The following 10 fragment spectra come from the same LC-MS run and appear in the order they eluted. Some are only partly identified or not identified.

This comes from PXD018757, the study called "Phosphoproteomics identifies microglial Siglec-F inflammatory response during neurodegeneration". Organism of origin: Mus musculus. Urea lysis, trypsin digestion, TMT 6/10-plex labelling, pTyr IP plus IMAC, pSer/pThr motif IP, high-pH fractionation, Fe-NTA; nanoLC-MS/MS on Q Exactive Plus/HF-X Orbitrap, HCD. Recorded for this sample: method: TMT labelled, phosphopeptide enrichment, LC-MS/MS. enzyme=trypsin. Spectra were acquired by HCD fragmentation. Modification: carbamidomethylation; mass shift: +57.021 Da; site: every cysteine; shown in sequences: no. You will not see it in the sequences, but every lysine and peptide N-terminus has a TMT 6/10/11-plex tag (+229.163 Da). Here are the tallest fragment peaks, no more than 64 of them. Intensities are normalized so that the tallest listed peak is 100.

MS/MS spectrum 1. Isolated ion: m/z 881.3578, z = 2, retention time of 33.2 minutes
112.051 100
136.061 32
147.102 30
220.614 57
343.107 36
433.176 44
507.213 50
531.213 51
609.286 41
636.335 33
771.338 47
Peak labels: 771.338 b4
Suggested sequence: S[Phospho]CTICTLM[Oxidation]QS[Phospho]R
Match confidence: 20%
Alternative assignments: S[Phospho]CTICT[Phospho]LM[Oxidation]QSR, probability 20%; S[Phospho]CT[Phospho]ICTLM[Oxidation]QSR, probability 5%; SCT[Phospho]ICTLM[Oxidation]QS[Phospho]R, probability 5%
The doubt is over which residue is modified.
Observed mass: 1760.701 Da

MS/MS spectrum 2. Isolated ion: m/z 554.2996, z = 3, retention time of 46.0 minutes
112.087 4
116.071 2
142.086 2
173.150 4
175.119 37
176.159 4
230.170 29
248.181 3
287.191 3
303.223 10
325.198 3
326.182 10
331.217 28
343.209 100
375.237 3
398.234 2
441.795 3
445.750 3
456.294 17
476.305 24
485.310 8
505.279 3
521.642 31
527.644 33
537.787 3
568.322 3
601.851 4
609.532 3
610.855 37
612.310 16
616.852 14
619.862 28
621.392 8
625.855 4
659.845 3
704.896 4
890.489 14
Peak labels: 112.087 immonium R-17, 175.119 y1, 230.170 intact tag, 303.223 a1, 325.198 y3-18, 326.182 y3-17, 331.217 b1, 343.209 y3, 441.795 b4^2+, 476.305 b5-98^2+, 521.642 prec-98^3+, 568.322 y9-98^2+, 610.855 b8-98^2+, 612.310 y6, 616.852 y10-98^2+, 659.845 b8^2+
Suggested sequence: TPPKS[Phospho]PGDPAR
Match confidence: 99%
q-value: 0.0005
Observed mass: 1659.877 Da

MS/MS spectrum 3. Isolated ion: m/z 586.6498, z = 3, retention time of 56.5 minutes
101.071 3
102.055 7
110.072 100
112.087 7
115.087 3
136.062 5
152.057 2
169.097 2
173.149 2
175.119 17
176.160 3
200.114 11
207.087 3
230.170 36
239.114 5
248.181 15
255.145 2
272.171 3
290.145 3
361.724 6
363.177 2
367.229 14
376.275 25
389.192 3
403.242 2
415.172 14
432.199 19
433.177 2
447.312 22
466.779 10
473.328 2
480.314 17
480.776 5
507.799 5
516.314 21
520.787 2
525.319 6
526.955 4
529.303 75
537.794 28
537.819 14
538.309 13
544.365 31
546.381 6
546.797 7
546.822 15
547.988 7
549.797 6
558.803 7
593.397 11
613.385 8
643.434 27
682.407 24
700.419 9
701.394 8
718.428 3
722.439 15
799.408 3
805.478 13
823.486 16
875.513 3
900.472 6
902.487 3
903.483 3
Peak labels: 102.055 immonium E, 110.072 immonium H, 230.170 intact tag, 361.724 b4^2+, 367.229 b1, 376.275 y1, 403.242 b5-18^2+, 447.312 y2, 480.314 b2, 480.776 b6^2+, 544.365 y3, 558.803 b8-98^2+, 593.397 b3, 613.385 y4-98, 700.419 y5-98, 722.439 b4, 805.478 b5-18, 823.486 b5
Suggested sequence: HLLETHSS[Phospho]PAK
Match confidence: 90%
Alternative assignments: HLLETHS[Phospho]SPAK, probability 5%
The doubt is over which residue is modified.
Observed mass: 1756.928 Da

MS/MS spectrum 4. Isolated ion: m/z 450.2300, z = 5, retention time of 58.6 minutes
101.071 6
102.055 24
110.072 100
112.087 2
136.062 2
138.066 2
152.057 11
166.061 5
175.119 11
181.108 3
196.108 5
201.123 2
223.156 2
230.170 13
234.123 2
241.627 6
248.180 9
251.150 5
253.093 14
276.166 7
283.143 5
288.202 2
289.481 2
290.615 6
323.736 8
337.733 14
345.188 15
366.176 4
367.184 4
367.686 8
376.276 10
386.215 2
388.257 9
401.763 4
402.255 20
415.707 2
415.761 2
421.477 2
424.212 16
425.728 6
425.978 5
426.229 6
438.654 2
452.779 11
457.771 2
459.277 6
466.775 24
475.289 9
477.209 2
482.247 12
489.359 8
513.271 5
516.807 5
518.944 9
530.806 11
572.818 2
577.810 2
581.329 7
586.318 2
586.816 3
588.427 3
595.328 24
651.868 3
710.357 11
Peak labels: 101.071 immonium Q, 102.055 immonium E, 110.072 immonium H, 112.087 immonium R-17, 175.119 y1, 223.156 int(LH-28), 230.170 intact tag, 241.627 y4-98^2+, 251.150 int(LH), 253.093 int(HD), 276.166 y2, 290.615 y4^2+, 337.733 b2^2+, 345.188 y3-98, 366.176 int(LHD), 402.255 b3^2+, 424.212 y7-98^2+, 457.771 b4-18^2+, 466.775 b4^2+, 482.247 y4-98, 518.944 b9^3+, 530.806 b5^2+, 586.318 b6-18^2+, 586.816 b6-17^2+, 595.328 b6^2+, 651.868 b7^2+, 710.357 y6-98
Suggested sequence: SKEEQELHDIHS[Phospho]TR
Match confidence: 95%
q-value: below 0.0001
Observed mass: 2246.114 Da

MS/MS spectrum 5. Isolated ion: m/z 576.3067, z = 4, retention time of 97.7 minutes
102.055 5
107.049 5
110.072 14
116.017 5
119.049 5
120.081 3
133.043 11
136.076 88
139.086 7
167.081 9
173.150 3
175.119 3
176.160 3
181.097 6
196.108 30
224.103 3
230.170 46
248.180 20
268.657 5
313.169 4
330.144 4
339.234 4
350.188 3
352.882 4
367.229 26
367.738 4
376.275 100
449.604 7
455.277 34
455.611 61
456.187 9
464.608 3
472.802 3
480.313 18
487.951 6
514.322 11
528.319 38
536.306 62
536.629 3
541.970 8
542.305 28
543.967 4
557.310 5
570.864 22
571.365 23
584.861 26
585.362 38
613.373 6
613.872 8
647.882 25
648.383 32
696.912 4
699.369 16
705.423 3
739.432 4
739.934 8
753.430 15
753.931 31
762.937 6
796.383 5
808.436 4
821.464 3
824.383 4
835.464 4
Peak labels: 110.072 immonium H, 133.043 immonium C(cam), 136.076 immonium Y, 230.170 intact tag, 268.657 y2^2+, 339.234 a1, 350.188 y3^2+, 367.229 b1, 376.275 y1, 480.313 b2, 528.319 b7^2+, 536.306 y2, 584.861 b8^2+, 613.373 b9^2+, 613.872 b9^2+ iso1, 647.882 b10-98^2+, 648.383 b10-98^2+ iso1, 699.369 y3, 753.430 b12-98^2+, 796.383 y4-17
Suggested sequence: HIPRPPQLGS[Phospho]PNYCK
Match confidence: 99%
Observed mass: 2301.198 Da

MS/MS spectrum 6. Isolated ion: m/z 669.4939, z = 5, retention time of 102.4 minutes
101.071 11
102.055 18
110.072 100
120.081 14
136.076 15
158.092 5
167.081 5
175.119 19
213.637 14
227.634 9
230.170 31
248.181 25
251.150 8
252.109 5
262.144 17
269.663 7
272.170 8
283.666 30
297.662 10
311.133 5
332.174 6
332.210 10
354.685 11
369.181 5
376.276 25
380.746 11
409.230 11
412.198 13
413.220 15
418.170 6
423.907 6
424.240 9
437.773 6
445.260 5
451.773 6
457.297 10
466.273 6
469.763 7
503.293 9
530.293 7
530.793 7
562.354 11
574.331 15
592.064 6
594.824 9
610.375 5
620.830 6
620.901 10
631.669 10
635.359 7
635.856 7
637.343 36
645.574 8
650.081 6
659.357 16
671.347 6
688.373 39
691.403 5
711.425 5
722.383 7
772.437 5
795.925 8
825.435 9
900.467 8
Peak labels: 102.055 immonium E, 110.072 immonium H, 120.081 immonium F, 158.092 y1-17, 175.119 y1, 230.170 intact tag, 262.144 b3-98^2+, 297.662 b4-98^2+, 311.133 b3^2+, 354.685 b5-98^2+, 412.198 b6-98^2+, 413.220 y7^2+, 469.763 y8^2+, 503.293 y4, 574.331 y5, 671.347 y6-17, 688.373 y6, 825.435 y7
Suggested sequence: S[Phospho]HSANDSEEFFREDDSGADLHNATNLR
Match confidence: 65%
Alternative assignments: SHS[Phospho]ANDSEEFFREDDSGADLHNATNLR, probability 25%
The doubt is over which residue is modified.
Observed mass: 3342.433 Da

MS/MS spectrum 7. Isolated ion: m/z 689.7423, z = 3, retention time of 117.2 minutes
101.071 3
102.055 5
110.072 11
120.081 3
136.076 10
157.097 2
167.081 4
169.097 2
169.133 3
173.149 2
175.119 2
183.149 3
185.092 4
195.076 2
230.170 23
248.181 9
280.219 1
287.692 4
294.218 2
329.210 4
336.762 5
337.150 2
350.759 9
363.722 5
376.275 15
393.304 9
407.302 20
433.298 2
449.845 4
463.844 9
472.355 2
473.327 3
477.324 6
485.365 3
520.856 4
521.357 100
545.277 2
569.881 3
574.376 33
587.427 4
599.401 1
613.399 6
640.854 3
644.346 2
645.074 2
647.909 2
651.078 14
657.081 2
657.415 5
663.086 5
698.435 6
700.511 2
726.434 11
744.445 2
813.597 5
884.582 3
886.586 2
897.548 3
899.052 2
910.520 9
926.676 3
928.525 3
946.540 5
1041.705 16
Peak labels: 157.097 int(PS-28), 167.081 int(PS-18), 185.092 int(PS), 230.170 intact tag, 287.692 y3^2+, 294.218 b1^2+, 329.210 y4-98^2+, 350.759 b2^2+, 376.275 y1, 407.302 b3^2+, 463.844 b4^2+, 477.324 y2, 521.357 b5^2+, 569.881 b6^2+, 574.376 y3, 587.427 b1, 613.399 b7^2+, 647.909 b8-18^2+, 657.081 prec-98^3+, 657.415 y4-98, 698.435 b9-98^2+, 700.511 b2, 744.445 y5-98, 813.597 b3, 926.676 b4, 928.525 y7-98, 1041.705 b5
Suggested sequence: KLLLDPSST[Phospho]PTK
Match confidence: 85%
Alternative assignments: KLLLDPSS[Phospho]TPTK, probability 10%
The doubt is over which residue is modified.
Observed mass: 2066.205 Da

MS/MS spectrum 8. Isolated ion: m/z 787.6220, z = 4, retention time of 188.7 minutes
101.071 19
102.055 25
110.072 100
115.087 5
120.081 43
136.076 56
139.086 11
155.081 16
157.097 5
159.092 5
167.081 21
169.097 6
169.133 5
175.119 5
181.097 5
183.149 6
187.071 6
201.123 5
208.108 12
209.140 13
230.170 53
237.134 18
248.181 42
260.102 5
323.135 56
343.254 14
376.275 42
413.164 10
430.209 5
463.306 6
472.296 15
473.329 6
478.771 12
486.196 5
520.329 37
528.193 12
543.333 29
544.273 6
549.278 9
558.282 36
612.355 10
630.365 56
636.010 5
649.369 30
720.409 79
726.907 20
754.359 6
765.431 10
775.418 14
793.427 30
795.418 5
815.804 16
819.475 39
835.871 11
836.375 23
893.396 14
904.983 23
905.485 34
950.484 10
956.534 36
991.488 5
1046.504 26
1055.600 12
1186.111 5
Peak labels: 102.055 immonium E, 110.072 immonium H, 136.076 immonium Y, 155.081 int(PG), 187.071 int(GE), 209.140 int(VH-28), 230.170 intact tag, 237.134 int(VH), 343.254 b1, 376.275 y1, 413.164 int(PGEE), 463.306 y2, 472.296 b2, 478.771 y7^2+, 520.329 y3, 528.193 int(PGEED), 543.333 b3, 612.355 b4-18, 630.365 b4, 636.010 y16^3+, 649.369 y4, 720.409 y5, 765.431 a5, 775.418 b5-18, 793.427 b5, 819.475 y6, 904.983 y15^2+, 905.485 y15^2+ iso1, 956.534 y7, 1055.600 y8
Suggested sequence: LEASYS[Phospho]DS[Phospho]PPGEEDLLVHVAEGSK
Match confidence: 98%
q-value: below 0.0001
Observed mass: 3146.459 Da

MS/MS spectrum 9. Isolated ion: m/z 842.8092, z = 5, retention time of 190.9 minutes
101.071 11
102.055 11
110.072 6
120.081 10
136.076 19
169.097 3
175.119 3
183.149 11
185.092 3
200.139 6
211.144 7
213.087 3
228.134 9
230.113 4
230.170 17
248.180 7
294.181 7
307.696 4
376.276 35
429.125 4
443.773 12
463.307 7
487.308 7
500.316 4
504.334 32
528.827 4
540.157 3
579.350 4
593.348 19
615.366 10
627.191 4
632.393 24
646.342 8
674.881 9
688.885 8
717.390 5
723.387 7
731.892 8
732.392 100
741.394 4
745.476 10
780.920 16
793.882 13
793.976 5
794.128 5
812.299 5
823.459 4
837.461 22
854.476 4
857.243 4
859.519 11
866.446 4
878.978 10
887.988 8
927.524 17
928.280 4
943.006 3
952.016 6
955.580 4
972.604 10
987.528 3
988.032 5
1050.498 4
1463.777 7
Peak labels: 101.071 immonium Q, 102.055 immonium E, 136.076 immonium Y, 183.149 int(PL-28), 185.092 int(SP), 200.139 int(LN-28), 211.144 int(PL), 213.087 int(PD), 228.134 int(LN), 230.113 int(TQ), 230.170 intact tag, 376.276 y1, 443.773 b4^2+, 487.308 y2-17, 500.316 b5^2+, 504.334 y2, 528.827 b6^2+, 593.348 b7^2+, 615.366 y3-17, 632.393 y3, 674.881 b8^2+, 723.387 b9-18^2+, 732.392 b9^2+, 745.476 y4, 780.920 b10^2+, 837.461 b11^2+, 859.519 y5, 878.978 b12-18^2+, 887.988 b12^2+, 943.006 b13-18^2+, 952.016 b13^2+, 955.580 y6-17, 972.604 y6, 987.528 b14^2+, 988.032 b14^2+ iso1, 1463.777 b9
Suggested sequence: KSPDLGEYDPLTQADS[Phospho]DES[Phospho]EDDLVLNLQQK
Match confidence: 85%
Alternative assignments: KSPDLGEYDPLT[Phospho]QADS[Phospho]DESEDDLVLNLQQK, probability 5%; KSPDLGEYDPLT[Phospho]QADSDES[Phospho]EDDLVLNLQQK, probability 5%
The doubt is over which residue is modified.
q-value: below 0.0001
Observed mass: 4209.010 Da

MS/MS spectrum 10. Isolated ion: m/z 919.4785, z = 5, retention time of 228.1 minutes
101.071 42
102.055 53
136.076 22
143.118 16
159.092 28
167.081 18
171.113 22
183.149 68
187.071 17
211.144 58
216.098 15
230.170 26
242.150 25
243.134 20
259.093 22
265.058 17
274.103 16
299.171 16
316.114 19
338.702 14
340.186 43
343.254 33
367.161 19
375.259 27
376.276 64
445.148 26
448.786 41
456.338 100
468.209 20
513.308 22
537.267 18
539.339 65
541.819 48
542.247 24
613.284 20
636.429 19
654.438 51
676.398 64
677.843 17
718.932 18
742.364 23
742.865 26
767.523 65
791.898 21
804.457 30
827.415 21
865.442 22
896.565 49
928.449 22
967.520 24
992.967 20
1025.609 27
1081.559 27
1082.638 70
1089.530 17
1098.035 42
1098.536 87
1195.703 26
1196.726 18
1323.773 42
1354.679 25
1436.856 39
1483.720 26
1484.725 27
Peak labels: 101.071 immonium Q, 102.055 immonium E, 136.076 immonium Y, 143.118 int(GL-28), 171.113 int(GL), 183.149 int(IP-28), 187.071 int(EG), 211.144 int(IP), 216.098 int(SQ), 230.170 intact tag, 242.150 int(LQ), 243.134 int(LE), 259.093 int(EE), 265.058 int(PS[Phospho]), 274.103 int(SDA), 299.171 int(GLQ), 316.114 int(EEG), 338.702 y3^2+, 340.186 int(PLE), 343.254 b1, 376.276 y1, 456.338 b2, 539.339 y2, 542.247 int(PLESD), 613.284 int(PLESDA), 636.429 b4-18, 654.438 b4, 676.398 y3, 677.843 y8^2+, 742.364 y9^2+, 742.865 y9^2+ iso1, 767.523 b5, 791.898 y10^2+, 804.457 y4, 827.415 y11^2+, 896.565 b6, 928.449 y13^2+, 967.520 y5, 992.967 y14^2+, 1025.609 b7, 1081.559 y6, 1082.638 b8, 1089.530 y16-17^2+, 1098.035 y16^2+, 1098.536 y16^2+ iso1, 1195.703 b9, 1323.773 b10, 1354.679 y8, 1436.856 b11, 1483.720 y9, 1484.725 y9 iso1
Suggested sequence: IIPTLEEGLQLPS[Phospho]PTATSQLPLESDAVECLNYQHYK
Match confidence: 60%
Alternative assignments: IIPTLEEGLQLPSPTATS[Phospho]QLPLESDAVECLNYQHYK, probability 15%; IIPTLEEGLQLPSPT[Phospho]ATSQLPLESDAVECLNYQHYK, probability 10%; IIPTLEEGLQLPSPTAT[Phospho]SQLPLESDAVECLNYQHYK, probability 10%
The doubt is over which residue is modified.
Observed mass: 4592.356 Da